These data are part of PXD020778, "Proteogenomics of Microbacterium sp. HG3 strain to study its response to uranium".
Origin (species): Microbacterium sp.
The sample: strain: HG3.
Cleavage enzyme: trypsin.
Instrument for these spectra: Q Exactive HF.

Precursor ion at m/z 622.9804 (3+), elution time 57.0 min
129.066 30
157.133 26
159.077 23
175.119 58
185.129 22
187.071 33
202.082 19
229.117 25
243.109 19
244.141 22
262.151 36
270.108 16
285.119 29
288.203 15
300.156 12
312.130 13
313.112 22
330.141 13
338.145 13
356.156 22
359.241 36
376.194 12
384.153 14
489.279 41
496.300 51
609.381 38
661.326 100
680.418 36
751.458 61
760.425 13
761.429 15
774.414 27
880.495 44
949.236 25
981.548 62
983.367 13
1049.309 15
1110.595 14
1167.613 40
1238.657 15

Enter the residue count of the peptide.
19 residues in total.

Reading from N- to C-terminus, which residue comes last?
Arginine, i.e. R.

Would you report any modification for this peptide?
No, nothing to report.

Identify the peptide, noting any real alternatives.
AGNSALDAGETEAALHALR (prob. 99%)

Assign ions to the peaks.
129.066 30 b2
157.133 26 internal AL-CO
159.077 23 internal SA
175.119 58 y1
185.129 22 internal AL
187.071 33 internal DA
202.082 19 internal NS
229.117 25 internal LD
243.109 19 b3
244.141 22 unknown
262.151 36 unknown
270.108 16 unknown
285.119 29 unknown
288.203 15 y2
300.156 12 internal ALD
312.130 13 b4-H2O
313.112 22 b4-NH3
330.141 13 b4
338.145 13 unknown
356.156 22 unknown
359.241 36 y3
376.194 12 unknown
384.153 14 b5-NH3
489.279 41 unknown
496.300 51 y4
609.381 38 y5
661.326 100 unknown
680.418 36 y6
751.458 61 y7
760.425 13 unknown
761.429 15 unknown
774.414 27 unknown
880.495 44 y8
949.236 25 unknown
981.548 62 y9
983.367 13 unknown
1049.309 15 unknown
1110.595 14 y10
1167.613 40 y11
1238.657 15 y12